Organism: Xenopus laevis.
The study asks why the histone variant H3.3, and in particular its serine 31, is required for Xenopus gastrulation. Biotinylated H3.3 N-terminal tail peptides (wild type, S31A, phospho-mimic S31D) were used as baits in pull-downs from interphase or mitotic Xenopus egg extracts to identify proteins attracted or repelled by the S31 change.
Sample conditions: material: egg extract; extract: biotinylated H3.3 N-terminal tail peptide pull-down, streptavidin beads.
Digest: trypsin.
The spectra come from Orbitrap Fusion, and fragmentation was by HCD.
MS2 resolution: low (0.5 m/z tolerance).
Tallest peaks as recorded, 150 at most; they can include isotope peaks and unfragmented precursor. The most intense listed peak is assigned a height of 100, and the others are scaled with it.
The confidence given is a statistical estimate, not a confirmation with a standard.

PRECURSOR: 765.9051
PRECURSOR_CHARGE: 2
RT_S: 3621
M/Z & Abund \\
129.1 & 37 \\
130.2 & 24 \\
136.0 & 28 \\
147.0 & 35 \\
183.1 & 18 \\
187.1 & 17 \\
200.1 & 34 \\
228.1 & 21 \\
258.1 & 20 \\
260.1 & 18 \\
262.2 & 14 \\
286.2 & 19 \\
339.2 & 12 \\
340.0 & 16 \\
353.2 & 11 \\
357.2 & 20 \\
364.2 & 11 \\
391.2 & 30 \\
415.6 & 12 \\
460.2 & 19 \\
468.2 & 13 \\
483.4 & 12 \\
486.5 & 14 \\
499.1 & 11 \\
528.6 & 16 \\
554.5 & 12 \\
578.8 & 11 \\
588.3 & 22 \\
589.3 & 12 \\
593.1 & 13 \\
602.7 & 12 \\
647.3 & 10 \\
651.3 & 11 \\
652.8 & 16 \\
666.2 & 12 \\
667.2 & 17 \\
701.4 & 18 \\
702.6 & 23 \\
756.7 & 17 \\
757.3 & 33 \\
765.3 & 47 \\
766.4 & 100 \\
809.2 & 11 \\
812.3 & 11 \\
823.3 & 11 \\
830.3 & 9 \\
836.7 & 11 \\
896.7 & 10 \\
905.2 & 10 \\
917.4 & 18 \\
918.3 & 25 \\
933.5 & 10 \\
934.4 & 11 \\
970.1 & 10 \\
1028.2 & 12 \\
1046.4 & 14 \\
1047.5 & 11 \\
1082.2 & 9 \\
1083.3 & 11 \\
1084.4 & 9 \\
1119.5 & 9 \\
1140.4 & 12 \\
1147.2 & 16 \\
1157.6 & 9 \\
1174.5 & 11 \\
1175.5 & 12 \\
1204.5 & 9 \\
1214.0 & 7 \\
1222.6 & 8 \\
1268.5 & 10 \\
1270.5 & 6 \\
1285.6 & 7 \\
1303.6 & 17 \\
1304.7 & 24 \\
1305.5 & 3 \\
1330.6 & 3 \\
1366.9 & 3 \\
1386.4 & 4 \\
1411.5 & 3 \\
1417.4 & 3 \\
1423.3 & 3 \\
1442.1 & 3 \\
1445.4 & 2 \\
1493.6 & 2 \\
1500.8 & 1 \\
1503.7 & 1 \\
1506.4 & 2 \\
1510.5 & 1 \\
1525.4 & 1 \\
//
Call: QVEQESELQSLIK, probability 0.99
Mods: none; Formula: C65H111N17O25; Precursor mass error: +1.3 ppm; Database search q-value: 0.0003; Precursor neutral mass: 1529.796 Da; Stretches of unproven order: Q1-V2, S6-E7, S10-L11
Matched peaks: 147.0 (y1 +K) | 260.1 (y2 +I) | 460.2 (y4 +SL) | 588.3 (y5 +Q) | 701.4 (y6 +L) | 917.4 (y8 +SE) | 1046.4 (y9 +E) | 1174.5 (y10 +Q) | 1303.6 (y11 +E) | 652.8 (y11(2+)) | 228.1 (b2 +QV) | 357.2 (b3 +E) | 830.3 (b7) | 129.1 (y1-H2O) | 1157.6 (y10-NH3) | 1285.6 (y11-H2O) | 339.2 (b3-H2O) | 468.2 (b4-NH3) | 1140.4 (b10-H2O) | 200.1 (a2) | 812.3 (b7-H2O or y7-H2O) | 756.7 (precursor-H2O(2+)) | 1047.5 (y9+i)